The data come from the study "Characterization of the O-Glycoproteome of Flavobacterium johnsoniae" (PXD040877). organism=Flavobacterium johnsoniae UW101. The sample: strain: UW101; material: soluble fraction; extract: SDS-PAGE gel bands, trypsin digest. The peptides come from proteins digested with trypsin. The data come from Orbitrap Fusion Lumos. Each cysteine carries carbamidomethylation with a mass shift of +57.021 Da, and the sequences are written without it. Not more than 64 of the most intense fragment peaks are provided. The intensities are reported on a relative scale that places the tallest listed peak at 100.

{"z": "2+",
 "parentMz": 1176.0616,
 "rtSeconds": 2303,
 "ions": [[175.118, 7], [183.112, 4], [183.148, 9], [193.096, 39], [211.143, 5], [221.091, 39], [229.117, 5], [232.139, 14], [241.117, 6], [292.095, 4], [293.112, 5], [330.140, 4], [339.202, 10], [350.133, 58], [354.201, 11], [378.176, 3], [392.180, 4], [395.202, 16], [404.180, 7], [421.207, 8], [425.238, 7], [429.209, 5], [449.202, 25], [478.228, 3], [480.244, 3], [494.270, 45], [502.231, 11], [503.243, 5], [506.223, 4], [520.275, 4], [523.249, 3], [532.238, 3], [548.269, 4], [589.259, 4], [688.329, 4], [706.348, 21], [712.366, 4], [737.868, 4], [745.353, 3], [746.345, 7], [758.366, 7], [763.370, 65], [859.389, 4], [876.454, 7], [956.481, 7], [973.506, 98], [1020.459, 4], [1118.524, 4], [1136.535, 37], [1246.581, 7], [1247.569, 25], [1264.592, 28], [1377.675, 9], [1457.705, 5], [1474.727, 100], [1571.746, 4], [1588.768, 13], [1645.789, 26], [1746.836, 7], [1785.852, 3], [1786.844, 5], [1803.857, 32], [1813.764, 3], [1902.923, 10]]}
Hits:
  GYEVVGTGNPIQM[+31.9898]PIGPDVYGR (0.90)
Mods: dioxidation on M13 | Formula: C103H159N27O34S | Mass error: -7.5 ppm | Share of listed intensity explained: 83% | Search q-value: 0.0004 | Protein: ATP synthase subunit beta (atpD, A5FLS1) | Position in protein: 71-92 | Organism: Flavobacterium johnsoniae | Neutral mass: 2350.109 Da
Peak identities: 175.12 y1; 183.15 int PI-CO; 193.10 a2; 211.14 int PI; 221.09 b2; 229.12 int EV; 232.14 y2; 292.10 int QM[+31.9898]; 293.11 int YE; 330.14 int GTGN; 339.20 int PIQ; 350.13 b3; 378.18 y3-NH3; 392.18 int YEV; 395.20 y3; 421.21 a4; 449.20 b4; 480.24 int PIGPD; 494.27 y4; 502.23 int PIQM[+31.9898]; 520.28 a5; 532.24 int PDVYG; 548.27 b5; 688.33 b7-H2O; 712.37 int PIQM[+31.9898]PI; 737.87 y13^2; 745.35 b8-H2O; 746.35 y7-NH3; 859.39 b9-H2O; 876.45 y8; 956.48 y9-NH3; 973.51 y9; 1118.52 y10-H2O; 1136.54 y10; 1246.58 y11-H2O; 1247.57 y11-NH3; 1264.59 y11; 1377.68 y12; 1457.71 y13-NH3; 1474.73 y13; 1571.75 b15-NH3; 1588.77 b15; 1645.79 b16; 1746.84 y16; 1785.85 y17-H2O; 1786.84 y17-NH3; 1803.86 y17; 1902.92 y18